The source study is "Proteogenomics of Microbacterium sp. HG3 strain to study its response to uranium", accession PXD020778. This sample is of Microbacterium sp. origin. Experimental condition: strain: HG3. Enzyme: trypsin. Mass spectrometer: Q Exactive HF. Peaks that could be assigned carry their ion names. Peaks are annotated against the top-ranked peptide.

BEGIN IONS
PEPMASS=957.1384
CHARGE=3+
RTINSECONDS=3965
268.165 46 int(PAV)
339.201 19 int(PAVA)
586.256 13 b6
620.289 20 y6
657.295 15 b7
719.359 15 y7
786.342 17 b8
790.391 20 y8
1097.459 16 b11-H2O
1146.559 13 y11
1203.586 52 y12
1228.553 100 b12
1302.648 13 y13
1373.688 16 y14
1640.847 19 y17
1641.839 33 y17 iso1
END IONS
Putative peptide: RGDADAAENQSLPAVAVGDQLAVSDAEAK selected as M+1
Estimated confidence: 90%
Competing matches: nothing close
Chemical formula: C118H194N36O47
Matched intensity: 100%
Neutral mass: 2868.393 Da (M+1 peak)
Residues whose order the peaks leave open: R1-A6, N9-L12, P13-V15, D19-L21, S24-K29